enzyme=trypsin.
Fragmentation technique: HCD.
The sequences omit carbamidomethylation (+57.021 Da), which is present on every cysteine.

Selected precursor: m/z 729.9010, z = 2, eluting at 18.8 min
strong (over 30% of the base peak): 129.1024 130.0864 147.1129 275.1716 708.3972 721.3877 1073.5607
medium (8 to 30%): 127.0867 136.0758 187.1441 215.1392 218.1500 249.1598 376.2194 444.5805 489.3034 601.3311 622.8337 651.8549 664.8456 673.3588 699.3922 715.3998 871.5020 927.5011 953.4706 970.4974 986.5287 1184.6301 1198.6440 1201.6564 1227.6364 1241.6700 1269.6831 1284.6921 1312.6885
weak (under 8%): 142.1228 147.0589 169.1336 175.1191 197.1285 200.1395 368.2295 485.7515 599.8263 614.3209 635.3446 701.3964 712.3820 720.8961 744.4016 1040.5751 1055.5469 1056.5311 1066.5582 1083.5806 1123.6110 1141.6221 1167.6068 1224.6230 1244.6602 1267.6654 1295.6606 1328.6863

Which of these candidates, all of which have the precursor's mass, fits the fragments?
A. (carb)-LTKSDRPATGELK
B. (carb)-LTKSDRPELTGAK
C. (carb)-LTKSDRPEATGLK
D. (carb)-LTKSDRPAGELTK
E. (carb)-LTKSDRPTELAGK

B
The matched b and y ions number 10 for A, 18 for B, 13 for C, 10 for D and 12 for E.

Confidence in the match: 0.85
Alternatives: LTK(carb)SDRPELTGAK - 0.10
Labelled peaks under the best match: 147.1129: y1, 218.1500: y2, 275.1716: y3, 376.2194: y4, 489.3034: y5, 715.3998: y7, 871.5020: y8, 986.5287: y9, 1073.5607: y10, 1201.6564: y11, 601.3311: y11^2+, 651.8549: y12^2+, 744.4016: b6, 970.4974: b8, 485.7515: b8^2+, 1083.5806: b9, 1184.6301: b10, 1312.6885: b12, 130.0864: y1-NH3, 200.1395: y2-H2O, 1055.5469: y10-H2O, 1056.5311: y10-NH3, 1284.6921: y12-H2O, 368.2295: b3-H2O, 953.4706: b8-NH3, 1066.5582: b9-NH3, 1167.6068: b10-NH3, 1224.6230: b11-NH3, 1295.6606: b12-NH3, 129.1024: a1, 720.8961: precursor-H2O^2+, 721.3877: precursor-NH3^2+, 187.1441: int LT-CO, 197.1285: int LT-H2O, 215.1392: int LT